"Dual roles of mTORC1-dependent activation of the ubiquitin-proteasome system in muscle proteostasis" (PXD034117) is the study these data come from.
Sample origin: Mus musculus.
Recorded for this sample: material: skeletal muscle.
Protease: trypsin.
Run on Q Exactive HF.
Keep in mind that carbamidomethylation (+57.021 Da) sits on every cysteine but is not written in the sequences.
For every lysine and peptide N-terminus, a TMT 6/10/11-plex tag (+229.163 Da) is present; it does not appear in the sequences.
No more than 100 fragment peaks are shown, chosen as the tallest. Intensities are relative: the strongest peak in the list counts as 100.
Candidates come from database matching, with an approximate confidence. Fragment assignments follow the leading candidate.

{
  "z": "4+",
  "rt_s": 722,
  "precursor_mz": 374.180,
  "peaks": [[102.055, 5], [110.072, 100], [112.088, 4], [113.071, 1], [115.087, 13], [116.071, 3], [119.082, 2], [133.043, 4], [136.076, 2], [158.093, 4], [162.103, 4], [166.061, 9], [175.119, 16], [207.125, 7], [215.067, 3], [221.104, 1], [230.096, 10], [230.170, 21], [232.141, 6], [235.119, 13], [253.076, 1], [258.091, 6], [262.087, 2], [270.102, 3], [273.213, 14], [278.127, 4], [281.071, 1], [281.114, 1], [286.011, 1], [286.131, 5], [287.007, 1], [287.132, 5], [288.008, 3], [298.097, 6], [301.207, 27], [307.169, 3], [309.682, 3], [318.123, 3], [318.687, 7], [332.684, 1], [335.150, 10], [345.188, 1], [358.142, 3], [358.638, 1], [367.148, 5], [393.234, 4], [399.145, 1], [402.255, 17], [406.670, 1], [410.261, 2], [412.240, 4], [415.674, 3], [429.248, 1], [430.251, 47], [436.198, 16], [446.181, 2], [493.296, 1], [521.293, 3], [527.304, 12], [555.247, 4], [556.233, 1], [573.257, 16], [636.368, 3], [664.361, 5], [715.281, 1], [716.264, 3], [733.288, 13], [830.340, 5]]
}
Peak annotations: 175.119 y1 +R; 335.150 y2 +C; 436.198 y3 +T; 573.257 y4 +H; 287.132 y4++; 733.288 y5 +C; 367.148 y5++; 830.340 y6 +P; 415.674 y6++; 301.207 b1 +A; 430.251 b2 +E; 527.304 b3 +P; 664.361 b4 +H; 332.684 b4++; 158.093 y1-NH3; 318.123 y2-NH3; 555.247 y4-H2O; 556.233 y4-NH3; 278.127 y4-H2O++; 715.281 y5-H2O; 716.264 y5-NH3; 358.142 y5-H2O++; 358.638 y5-NH3++; 406.670 y6-H2O++; 412.240 b2-H2O; 273.213 a1; 402.255 a2; 636.368 a4; 207.125 internal-PH-CO; 230.096 internal-PC-CO; 235.119 internal-PH; 258.091 internal-PC; 262.087 internal-TC; 270.102 internal-CH-CO; 298.097 internal-CH; 399.145 internal-CHT; 102.055 imm. E; 110.072 imm. H; 112.088 imm. R-NH3; 133.043 imm. C(cam); 230.170 tag ion
Putative peptide: AEPHPCHTCR (prob. 0.99)
Mods: only the fixed ones | Formula: C58[13C]4H97N20[15N]O18S2 | Share of listed intensity explained: 84% | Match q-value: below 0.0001 | Protein match: Protein disulfide isomerase Creld1 (Creld1, Q91XD7) | Precursor neutral mass: 1492.691 Da